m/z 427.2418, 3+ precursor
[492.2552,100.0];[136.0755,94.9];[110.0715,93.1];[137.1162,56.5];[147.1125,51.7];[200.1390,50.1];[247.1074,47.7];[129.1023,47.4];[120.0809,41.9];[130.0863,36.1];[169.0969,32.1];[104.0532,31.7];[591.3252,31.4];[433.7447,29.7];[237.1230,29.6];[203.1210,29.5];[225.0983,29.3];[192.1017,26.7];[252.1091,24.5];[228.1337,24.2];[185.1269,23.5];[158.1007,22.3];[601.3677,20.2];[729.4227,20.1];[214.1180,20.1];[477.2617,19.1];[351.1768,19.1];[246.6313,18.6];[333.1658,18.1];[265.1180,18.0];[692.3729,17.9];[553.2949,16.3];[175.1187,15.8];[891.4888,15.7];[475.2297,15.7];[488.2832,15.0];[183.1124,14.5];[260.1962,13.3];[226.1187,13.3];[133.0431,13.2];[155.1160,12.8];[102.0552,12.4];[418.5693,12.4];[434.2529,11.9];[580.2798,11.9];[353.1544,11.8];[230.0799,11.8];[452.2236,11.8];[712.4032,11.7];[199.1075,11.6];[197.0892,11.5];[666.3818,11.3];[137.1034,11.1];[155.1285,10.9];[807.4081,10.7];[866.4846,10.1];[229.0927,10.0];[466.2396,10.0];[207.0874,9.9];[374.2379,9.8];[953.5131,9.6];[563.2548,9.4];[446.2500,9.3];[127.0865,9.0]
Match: VNLSHQLNNIK, 99%
Elemental formula: C55H94N18O17 | Error: -0.7 ppm | Explained intensity: 30% | Cleavages seen: 9 of 10 | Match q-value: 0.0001 | Species: Homo sapiens | Precursor neutral mass: 1278.704 Da | Residues whose order the peaks leave open: V1-N2
Ions assigned:
  147.1125 y1
  260.1962 y2
  374.2379 y3
  488.2832 y4
  601.3677 y5
  729.4227 y6
  866.4846 y7
  433.7447 y7++
  953.5131 y8
  477.2617 y8++
  214.1180 b2
  129.1023 y1-H2O
  130.0863 y1-NH3
  712.4032 y6-NH3
  197.0892 b2-NH3
  353.1544 int(SHQ)
  452.2236 int(NLSH)
  466.2396 int(LSHQ)
  110.0715 imm. H

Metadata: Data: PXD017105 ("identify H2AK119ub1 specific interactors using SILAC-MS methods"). organism=Homo sapiens. For digestion, trypsin was used. The fragmentation method was HCD, and the measurements were made on Q Exactive.